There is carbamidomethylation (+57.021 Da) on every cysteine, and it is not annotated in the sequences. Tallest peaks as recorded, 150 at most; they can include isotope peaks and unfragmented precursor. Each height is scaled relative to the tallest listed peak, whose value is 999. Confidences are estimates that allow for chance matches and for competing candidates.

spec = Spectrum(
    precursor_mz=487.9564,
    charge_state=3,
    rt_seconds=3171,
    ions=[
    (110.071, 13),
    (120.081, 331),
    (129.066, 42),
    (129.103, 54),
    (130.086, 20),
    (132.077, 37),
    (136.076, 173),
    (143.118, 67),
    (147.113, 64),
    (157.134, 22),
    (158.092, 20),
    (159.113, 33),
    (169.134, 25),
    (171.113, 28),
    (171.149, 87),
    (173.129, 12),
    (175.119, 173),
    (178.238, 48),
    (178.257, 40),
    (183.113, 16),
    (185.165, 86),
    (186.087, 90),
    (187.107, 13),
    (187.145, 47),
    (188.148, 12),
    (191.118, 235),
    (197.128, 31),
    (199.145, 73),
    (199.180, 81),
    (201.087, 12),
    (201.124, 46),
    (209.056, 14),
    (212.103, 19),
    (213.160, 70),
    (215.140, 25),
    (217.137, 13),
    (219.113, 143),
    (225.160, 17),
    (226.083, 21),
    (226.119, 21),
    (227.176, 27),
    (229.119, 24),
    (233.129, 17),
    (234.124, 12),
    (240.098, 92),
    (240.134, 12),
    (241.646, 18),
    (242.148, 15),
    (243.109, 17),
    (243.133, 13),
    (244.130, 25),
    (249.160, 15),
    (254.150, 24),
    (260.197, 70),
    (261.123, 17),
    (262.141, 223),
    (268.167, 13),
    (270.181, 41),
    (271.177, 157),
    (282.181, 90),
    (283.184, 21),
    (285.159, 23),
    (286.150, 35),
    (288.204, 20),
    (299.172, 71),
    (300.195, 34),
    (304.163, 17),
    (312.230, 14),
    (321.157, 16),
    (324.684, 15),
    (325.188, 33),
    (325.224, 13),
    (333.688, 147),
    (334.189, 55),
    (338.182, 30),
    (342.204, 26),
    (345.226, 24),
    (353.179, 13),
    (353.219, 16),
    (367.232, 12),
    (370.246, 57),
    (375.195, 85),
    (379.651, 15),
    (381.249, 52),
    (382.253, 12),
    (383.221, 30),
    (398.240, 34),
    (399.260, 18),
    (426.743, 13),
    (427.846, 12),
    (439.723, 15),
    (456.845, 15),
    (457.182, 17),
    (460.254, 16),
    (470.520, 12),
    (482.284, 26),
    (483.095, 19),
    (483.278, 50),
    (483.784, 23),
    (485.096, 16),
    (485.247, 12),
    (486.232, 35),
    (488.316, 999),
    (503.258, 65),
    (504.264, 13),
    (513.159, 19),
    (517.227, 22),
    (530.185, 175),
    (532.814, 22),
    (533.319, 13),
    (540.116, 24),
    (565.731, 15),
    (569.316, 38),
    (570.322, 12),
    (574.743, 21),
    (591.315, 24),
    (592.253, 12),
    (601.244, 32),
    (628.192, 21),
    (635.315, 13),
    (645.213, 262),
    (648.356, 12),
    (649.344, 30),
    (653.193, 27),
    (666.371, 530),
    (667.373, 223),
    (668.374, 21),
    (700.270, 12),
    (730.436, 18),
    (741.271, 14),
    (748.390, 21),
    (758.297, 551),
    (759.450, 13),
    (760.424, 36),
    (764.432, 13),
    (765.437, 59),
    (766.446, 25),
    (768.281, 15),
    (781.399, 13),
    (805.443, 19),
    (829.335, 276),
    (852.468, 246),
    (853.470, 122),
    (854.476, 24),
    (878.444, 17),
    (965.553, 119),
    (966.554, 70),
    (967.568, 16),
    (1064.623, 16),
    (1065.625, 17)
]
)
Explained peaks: 110.071: imm(H), 129.066: b2, 158.092: a3, 175.119: y1, 186.087: b3, 241.646: y4++, 242.148: internal AGL, 270.181: internal GLV, 271.177: a4, 285.159: y5++, 299.172: b4, 312.230: internal LVV, 324.684: y6-H2O++, 333.688: y6++, 334.189: y6++ M+1, 345.226: y3, 370.246: a5, 383.221: y7++, 398.240: b5, 399.260: internal VVLS, 426.743: y8++, 482.284: y4, 483.278: y9++, 483.784: y9++ M+1, 532.814: y10++, 533.319: y10++ M+1, 569.316: y5, 570.322: y5 M+1, 648.356: y6-H2O, 649.344: y6-NH3, 666.371: y6, 667.373: y6 M+1, 668.374: y6 M+2, 765.437: y7, 766.446: y7 M+1, 852.468: y8, 853.470: y8 M+1, 854.476: y8 M+2, 965.553: y9, 966.554: y9 M+1, 1064.623: y10, 1065.625: y10 M+1
Best candidate: GAGLVVLSVPSHAVR
Match confidence: 0.99
Mods: none
Calculated mass: 1460.8463 Da
Share of listed intensity explained: 31%
Bonds covered: 12 of 14
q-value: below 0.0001
Measured neutral mass: 1460.847 Da
Stretches of unproven order: G1-A2, A13-V14

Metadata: The sample was taken from Moorella thermoacetica ATCC 39073. Recorded for this sample: strain: ATCC 39073. The proteins underwent trypsin digestion. Spectra from Orbitrap Fusion Lumos, fragmentation method HCD.